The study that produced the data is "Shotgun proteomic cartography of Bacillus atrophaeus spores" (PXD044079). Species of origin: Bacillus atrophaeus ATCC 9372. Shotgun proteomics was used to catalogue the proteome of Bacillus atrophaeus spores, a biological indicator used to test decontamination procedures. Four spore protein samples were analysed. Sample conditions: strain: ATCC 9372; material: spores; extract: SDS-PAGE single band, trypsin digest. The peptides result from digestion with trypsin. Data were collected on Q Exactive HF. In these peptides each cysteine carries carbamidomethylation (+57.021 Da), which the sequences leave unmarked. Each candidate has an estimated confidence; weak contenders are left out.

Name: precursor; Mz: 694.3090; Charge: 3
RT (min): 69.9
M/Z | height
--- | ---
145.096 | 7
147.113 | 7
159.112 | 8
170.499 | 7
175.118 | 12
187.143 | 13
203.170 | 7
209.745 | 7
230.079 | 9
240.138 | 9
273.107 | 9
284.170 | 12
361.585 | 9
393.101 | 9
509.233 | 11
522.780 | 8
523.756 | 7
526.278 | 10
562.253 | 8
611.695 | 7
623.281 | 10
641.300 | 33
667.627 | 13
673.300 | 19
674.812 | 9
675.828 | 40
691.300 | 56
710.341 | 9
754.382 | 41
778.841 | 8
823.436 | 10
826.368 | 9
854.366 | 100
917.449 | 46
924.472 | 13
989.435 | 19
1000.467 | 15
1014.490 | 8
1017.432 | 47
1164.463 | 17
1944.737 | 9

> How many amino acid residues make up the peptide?
Length: 15 residues.

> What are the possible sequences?
#1 RFEEEYYM(ox)YLDQNHK [99%]

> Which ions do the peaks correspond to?
854.366 [b6] | 691.300 [b5] | 1017.432 [b7] | 917.449 [y7] | 754.382 [y6] | 641.300 [y5] | 989.435 [a7] | 673.300 [b5-H2O] | 1164.463 [b8] | 284.170 [y2] | 526.278 [y4] | 623.281 [y5-H2O] | 826.368 [a6] | 562.253 [b4] | 147.113 [y1]

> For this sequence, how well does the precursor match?
The mass error is +2.7 ppm, as the calculated m/z is 694.3072.

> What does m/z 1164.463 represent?
m/z 1164.463 is b8: the first 8 residues (RFEEEYYM), charge 1+.

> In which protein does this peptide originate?
ATP synthase subunit alpha (atpA, A0ABM5M297), residues 455 to 469.